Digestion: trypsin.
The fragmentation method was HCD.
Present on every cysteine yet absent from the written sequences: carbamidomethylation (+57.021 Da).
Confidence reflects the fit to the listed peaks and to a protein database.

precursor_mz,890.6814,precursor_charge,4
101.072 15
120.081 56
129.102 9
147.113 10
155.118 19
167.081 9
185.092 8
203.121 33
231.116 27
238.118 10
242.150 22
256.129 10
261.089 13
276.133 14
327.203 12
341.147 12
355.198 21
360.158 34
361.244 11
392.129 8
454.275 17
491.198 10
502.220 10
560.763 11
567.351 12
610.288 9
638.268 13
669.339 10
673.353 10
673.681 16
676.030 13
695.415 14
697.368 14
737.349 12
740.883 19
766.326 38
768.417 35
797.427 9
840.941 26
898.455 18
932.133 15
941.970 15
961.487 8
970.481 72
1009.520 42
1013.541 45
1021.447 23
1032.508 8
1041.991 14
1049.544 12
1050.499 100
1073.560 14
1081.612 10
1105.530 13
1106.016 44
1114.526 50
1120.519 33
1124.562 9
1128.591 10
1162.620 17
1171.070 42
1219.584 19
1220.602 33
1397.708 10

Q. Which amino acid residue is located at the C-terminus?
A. Lysine, symbol K.

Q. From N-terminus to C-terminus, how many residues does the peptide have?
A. 32 residues.

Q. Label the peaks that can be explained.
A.
mz,ion
147.11,y1 +K
361.24,y3 +TI
697.37,y12^2+
740.88,y13^2+ +S
797.43,y14^2+ +L
840.94,y15^2+ +S
898.46,y16^2+ +D
941.97,y17^2+ +S
970.48,y18^2+ +G
1050.50,y19^2+ +C
1114.53,y20^2+ +Q
1171.07,y21^2+ +L
1220.60,y22^2+ +V
1397.71,y26^2+
932.13,y26^3+
231.12,b2 +VM
360.16,b3 +E
491.20,b4 +M
638.27,b5 +F
766.33,b6 +Q
1021.45,b9 +PSA
1120.52,b10 +V
1219.58,b11 +V
129.10,y1-18
1041.99,y19-17^2+
1105.53,y20-18^2+
1106.02,y20-17^2+
203.12,a2
167.08,PS-18 internal
185.09,PS internal
238.12,PSA-18 internal
242.15,LQ internal
256.13,PSA internal
261.09,ME internal
276.13,FQ internal
355.20,PSAV internal
392.13,MEM internal
567.35,PSAVVL internal
101.07,Imm-Q
120.08,Imm-F

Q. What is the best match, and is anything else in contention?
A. VMEMFQPSAVVLQCGSDSLSGDRLGCFNLTIK
Estimated confidence: very high, 99%